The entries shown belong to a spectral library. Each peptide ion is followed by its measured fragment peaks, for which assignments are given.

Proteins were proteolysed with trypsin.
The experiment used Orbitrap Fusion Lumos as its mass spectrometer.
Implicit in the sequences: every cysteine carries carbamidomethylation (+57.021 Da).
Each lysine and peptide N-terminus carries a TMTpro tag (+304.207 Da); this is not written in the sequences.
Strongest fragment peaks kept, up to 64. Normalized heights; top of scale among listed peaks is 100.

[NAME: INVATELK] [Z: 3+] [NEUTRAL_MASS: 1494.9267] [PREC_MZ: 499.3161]
195.66;5, 197.13;3,
203.10;5 = int. TE-CO, 226.81;5,
226.83;4, 230.17;4,
231.10;6 = int. TE, 256.13;4,
266.67;4, 282.71;2 = y2 2+,
284.12;3, 293.70;3,
305.21;7 = tag ion, 316.21;5,
351.73;3, 384.73;3,
388.29;2, 390.30;4 = a1,
393.25;5, 393.74;2,
402.25;3, 418.30;21 = b1,
435.26;3, 443.77;8,
450.32;4, 451.32;79 = y1,
457.77;4, 504.35;3 = a2,
531.34;5, 532.34;100 = b2,
563.40;2, 564.40;44 = y2,
603.41;13 = a3, 630.41;3,
631.41;60 = b3, 674.45;2 = a4,
675.44;4 = y3-H2O, 693.45;12 = y3,
701.44;1, 702.45;22 = b4,
745.33;1, 759.47;1,
785.48;14 = b5-H2O, 794.49;13 = y4,
803.49;6 = b5, 847.52;4 = y5-H2O,
865.53;2 = y5, 904.54;1 = a6,
914.52;2 = b6-H2O, 932.54;5 = b6
How sure: 99%

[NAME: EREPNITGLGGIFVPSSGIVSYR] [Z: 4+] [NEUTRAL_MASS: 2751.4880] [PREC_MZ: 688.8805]
110.07;7, 120.08;25 = Imm-F,
157.10;3, 209.10;2,
219.15;2, 226.82;16,
230.17;3, 305.22;3 = tag ion,
340.19;3, 344.23;11,
379.75;3, 383.21;5,
383.71;5, 387.70;3,
388.29;4, 392.25;3,
408.19;2 = y3-NH3, 414.24;4,
425.21;3 = y3, 436.29;2,
442.23;2 = int. PSSGI, 451.32;30,
454.23;3 = int. EPNI, 483.26;9 = y9 2+,
524.28;6 = y4, 535.81;4,
539.31;3, 543.64;3,
550.39;19, 592.35;4,
596.81;5, 597.31;17 = y11-H2O 2+,
601.33;11 = b8 2+, 657.87;9 = b9 2+,
668.36;24, 686.38;14 = b10 2+,
706.41;10, 714.89;100 = b11 2+,
757.44;21, 771.43;58 = b12 2+,
781.42;12 = y7, 830.97;8,
844.97;24 = b13 2+, 868.45;15 = y8,
878.49;5, 879.51;6,
894.50;4 = b14 2+, 947.50;4 = y9-H2O,
952.53;10, 954.53;4,
955.03;6, 965.50;64 = y9,
1007.54;4, 1008.54;6,
1064.58;2 = y10, 1121.60;1,
1122.58;2, 1192.62;2,
1193.62;4 = y11-H2O, 1306.70;3 = y12-H2O,
1376.75;2 = precursor 2+, 1377.74;5,
1397.84;2, 1428.77;6 = b11
How sure: 99%

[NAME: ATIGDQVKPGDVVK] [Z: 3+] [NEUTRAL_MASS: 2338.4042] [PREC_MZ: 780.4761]
170.08;17, 198.08;60,
226.81;6, 226.83;36,
230.17;17, 233.18;13,
256.13;7, 269.11;52,
305.21;25 = tag ion, 323.22;24,
338.13;74, 356.14;17,
376.25;22 = b1, 388.29;13,
409.17;46, 451.32;57 = y1,
477.30;25 = b2, 496.20;7,
550.39;17 = y2, 579.38;21,
590.38;18 = b3, 609.35;21,
638.36;10, 649.45;25 = y3,
675.93;13 = y7 2+, 697.44;12,
711.43;58 = b8 2+, 716.44;16,
762.43;31 = b5, 821.51;8 = y5,
829.47;17, 832.48;8,
845.98;19 = b11 2+, 865.49;10,
890.49;11 = b6, 891.49;13,
896.02;10, 913.01;13,
913.52;38, 914.02;51,
918.56;72 = y6, 945.56;13,
957.04;15, 957.54;29,
989.56;18 = b7, 1054.62;7,
1081.63;12, 1089.65;29,
1090.14;100, 1092.14;27,
1155.96;6, 1190.73;6,
1260.73;15, 1266.75;8,
1398.75;10, 1402.75;7,
1558.88;7, 1664.89;8,
1665.89;14, 1671.92;8,
2017.12;10, 2018.14;18,
2026.16;10, 2029.17;7
How sure: 99%

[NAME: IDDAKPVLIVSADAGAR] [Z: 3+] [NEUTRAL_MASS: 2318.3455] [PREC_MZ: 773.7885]
175.12;10 = y1, 226.83;43,
229.09;7, 230.17;15,
244.09;11 = int. DAG, 244.13;6,
301.11;6, 305.21;19 = tag ion,
358.14;8, 374.21;73 = y4,
388.29;16, 390.30;16 = a1,
408.23;21, 418.30;55 = b1,
451.32;19, 464.78;10,
468.28;26, 471.22;8,
493.29;12, 531.38;17,
532.26;9, 533.33;17 = b2,
562.35;7, 567.78;9,
576.35;47 = b5 2+, 581.36;34,
643.34;37, 647.31;9 = y7,
648.35;32 = b3, 660.42;51,
660.81;12, 674.41;18 = b7 2+,
730.95;21 = b8 2+, 744.42;45,
746.38;14 = y8, 746.47;28,
801.49;7, 815.46;100,
836.51;17 = y14 2+, 837.01;28 = y14 2+ M+1,
859.46;15 = y9, 894.02;7 = y15 2+,
894.52;13 = y15 2+ M+1, 928.55;43,
952.04;12, 972.55;8 = y10,
973.54;14, 985.57;18,
990.56;13, 996.57;6,
1042.58;14, 1044.59;9,
1071.60;15, 1079.61;30,
1080.11;81, 1082.62;25,
1083.12;58, 1168.67;53 = y12,
1511.89;7, 1517.90;7,
1997.09;6, 1998.08;18,
2009.11;6, 2010.12;10
How sure: 99%

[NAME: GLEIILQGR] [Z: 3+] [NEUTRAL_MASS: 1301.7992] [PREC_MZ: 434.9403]
175.12;8 = y1, 199.18;9,
210.95;6, 226.82;81,
232.14;8 = y2, 242.15;8 = int. LQ,
249.08;4, 305.22;6 = tag ion,
325.16;4, 327.31;4,
343.17;7 = y3-NH3, 346.97;5,
360.20;27 = y3, 362.23;31 = b1,
417.03;5, 418.30;11,
447.32;7 = a2, 451.32;11,
473.28;71 = y4, 475.32;31 = b2,
576.37;12 = a3, 586.37;41 = y5,
604.36;100 = b3, 636.44;5,
652.75;3, 689.45;9 = a4,
699.38;4, 699.45;17 = y6,
707.47;22, 711.48;18,
713.49;13, 714.49;13,
717.45;36 = b4, 745.45;6,
830.53;4 = b5, 1262.38;4
How sure: 99%